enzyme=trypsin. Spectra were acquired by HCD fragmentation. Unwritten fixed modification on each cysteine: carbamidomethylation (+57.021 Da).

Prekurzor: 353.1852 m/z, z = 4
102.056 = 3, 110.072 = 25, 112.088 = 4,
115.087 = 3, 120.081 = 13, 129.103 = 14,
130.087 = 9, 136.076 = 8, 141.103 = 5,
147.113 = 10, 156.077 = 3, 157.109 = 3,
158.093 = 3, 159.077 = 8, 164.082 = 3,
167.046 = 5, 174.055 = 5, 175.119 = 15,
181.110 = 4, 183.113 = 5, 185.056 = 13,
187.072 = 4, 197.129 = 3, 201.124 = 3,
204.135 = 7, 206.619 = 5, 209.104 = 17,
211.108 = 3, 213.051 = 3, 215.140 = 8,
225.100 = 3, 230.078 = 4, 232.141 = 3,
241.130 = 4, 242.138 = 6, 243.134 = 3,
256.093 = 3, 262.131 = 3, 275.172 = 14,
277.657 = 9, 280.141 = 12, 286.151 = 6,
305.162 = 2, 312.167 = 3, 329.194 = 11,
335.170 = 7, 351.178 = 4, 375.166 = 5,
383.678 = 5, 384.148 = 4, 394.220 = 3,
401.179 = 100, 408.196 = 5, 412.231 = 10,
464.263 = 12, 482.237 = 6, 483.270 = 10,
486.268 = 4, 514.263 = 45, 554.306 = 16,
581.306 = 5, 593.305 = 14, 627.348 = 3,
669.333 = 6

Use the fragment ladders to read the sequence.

Neutral precursor mass: 1408.712 Da, from m/z 353.1852 at charge 4+.

y series from the C-terminal end, starting value H2O + H+ (19.018):
y1 147.113: +128.095 = K
y2 204.135: +57.022 = G
y3 275.172: +71.037 = A
y4 412.231: +137.059 = H
y5 483.270: +71.039 = A
y6 554.306: +71.036 = A
y7 669.333: +115.027 = possibly D
MH+ minus the last y ion: 740.39 = a stretch of undetermined residues

b-ion series, N-terminus onward, starting at 1.007 (a proton):
b2 286.151: +285.144 = a gap, perhaps E + R, or V + W
b3 401.179: +115.028 = D
b4 514.263: +113.084 = L/I
b5 627.348: +113.085 = L/I

Across the two ladders, b 627.348 to the complement of y 669.333: 114.05 = N

Partial sequence: <285.144>DLLN<115.027>AAHAGK. I and L are not distinguished.

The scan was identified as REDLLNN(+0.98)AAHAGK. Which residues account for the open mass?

RE accounts for the 285.144 gap (calc. 285.144).
N(+0.98) accounts for the 115.027 gap (calc. 115.027).
Calculated mass 1408.706 Da; observed 1408.712 Da.

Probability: 0.99
Labelled peaks: 102.056: E immonium; 110.072: H immonium; 112.088: R-NH3 immonium; 129.103: y_1-H2O; 130.087: y_1-NH3; 147.113: y_1; 159.077: internal N(+0.98)A-CO; 181.110: internal AH-CO; 187.072: internal N(+0.98)A; 204.135: y_2; 206.619: y_4^2; 209.104: internal AH; 230.078: internal NN(+0.98); 242.138: y_5^2; 275.172: y_3; 277.657: y_6^2; 280.141: internal AAH; 286.151: b_2; 335.170: y_7^2; 351.178: internal AAHA; 383.678: y_8-NH3^2; 394.220: y_4-H2O; 401.179: b_3; 412.231: y_4; 483.270: y_5; 486.268: a_4; 514.263: b_4; 554.306: y_6; 627.348: b_5; 669.333: y_7